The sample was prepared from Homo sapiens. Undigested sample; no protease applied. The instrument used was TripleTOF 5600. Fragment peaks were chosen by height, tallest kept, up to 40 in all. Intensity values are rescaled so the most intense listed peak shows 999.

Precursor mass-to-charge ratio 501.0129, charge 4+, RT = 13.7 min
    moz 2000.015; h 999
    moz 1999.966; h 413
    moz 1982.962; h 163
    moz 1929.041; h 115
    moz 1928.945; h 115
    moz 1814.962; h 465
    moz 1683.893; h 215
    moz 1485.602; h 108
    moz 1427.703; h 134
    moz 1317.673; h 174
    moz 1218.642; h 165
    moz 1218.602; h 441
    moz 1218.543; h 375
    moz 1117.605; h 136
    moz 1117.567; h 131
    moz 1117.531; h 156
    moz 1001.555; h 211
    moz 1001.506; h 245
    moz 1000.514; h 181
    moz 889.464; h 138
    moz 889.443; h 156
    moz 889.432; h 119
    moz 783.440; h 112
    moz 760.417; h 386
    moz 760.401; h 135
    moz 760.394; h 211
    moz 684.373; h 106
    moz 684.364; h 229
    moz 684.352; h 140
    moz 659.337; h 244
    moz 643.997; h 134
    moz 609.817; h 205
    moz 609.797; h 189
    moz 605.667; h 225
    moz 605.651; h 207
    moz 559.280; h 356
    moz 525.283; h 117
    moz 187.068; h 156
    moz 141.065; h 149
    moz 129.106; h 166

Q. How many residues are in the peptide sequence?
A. Residues: 17.

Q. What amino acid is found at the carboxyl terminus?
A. Lysine (K)

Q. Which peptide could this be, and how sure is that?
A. ADLQKQVTDLEAEREQK, 99%

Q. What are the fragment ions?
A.
ion	m/z
b2	187.068
y13^3	525.283
y9^2	559.280
y15^3	605.651
y10^2	609.797
y16^3	643.997
y11^2	659.337
b6	684.364
y6	760.394
b7	783.440
y7	889.432
y9	1117.531
y10	1218.602
y11	1317.673
y12-H2O	1427.703
y14-H2O	1683.893
y15	1814.962

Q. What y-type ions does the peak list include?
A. y6, y7, y9, y10, y11, y13, y15 and y16.

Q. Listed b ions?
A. b2, b6 and b7.

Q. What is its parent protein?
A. TNFAIP3-interacting protein 1 (TNIP1, Q15025), residues 343 to 359.

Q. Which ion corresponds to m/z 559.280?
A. m/z: 559.280 | Ion: y9^2 | Description: the last 9 residues (DLEAEREQK), charge 2+